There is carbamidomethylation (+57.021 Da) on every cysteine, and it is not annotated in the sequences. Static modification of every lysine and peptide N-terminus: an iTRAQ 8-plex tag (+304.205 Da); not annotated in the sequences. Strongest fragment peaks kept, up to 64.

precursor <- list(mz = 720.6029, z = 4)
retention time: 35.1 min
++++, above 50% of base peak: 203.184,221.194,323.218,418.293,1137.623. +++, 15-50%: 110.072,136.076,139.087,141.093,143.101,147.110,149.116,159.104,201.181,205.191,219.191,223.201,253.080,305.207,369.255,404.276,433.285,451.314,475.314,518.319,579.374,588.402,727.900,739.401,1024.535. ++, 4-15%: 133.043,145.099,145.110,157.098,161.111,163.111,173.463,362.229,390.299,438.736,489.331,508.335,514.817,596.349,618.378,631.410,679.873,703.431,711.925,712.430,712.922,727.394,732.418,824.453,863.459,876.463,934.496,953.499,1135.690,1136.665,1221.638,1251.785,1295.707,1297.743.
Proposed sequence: KQYYFDCTCEHCQK (almost certain)
Mods: only the fixed ones | Chemical formula: C104[13C]21H191N32[15N]3O36S3 | Mass error: -5.0 ppm | Explained intensity: 20% | Bond coverage: 9 of 13 | Precursor neutral mass: 2878.382 Da | Residues the ladder does not order: F5-D6, C7-E10
Annotation:
ion	m/z
H immonium	110.07
C(cam) immonium	133.04
Y immonium	136.08
whole tag	305.21
b1 2+	369.26
b2 2+	433.29
y4 2+	438.74
y1	451.31
b3 2+	514.82
y2	579.37
b4 2+	596.35
b6 2+	727.39
b6 2+ M+1	727.90
y3	739.40
y4	876.46

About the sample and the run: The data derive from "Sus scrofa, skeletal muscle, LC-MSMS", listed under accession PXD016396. The sample comes from Sus scrofa domesticus. Sample details: run type: fraction series; strain: Duroc x Landrace x Large White crossbred; material: longissimus dorsi skeletal muscle; multiplexed diets: control (1.31% lysine), lysine deficiency (0.83% lysine), lysine rescue, pooled reference; fraction: 12. The digestion used trypsin. Spectra from Orbitrap Fusion, fragmentation method HCD.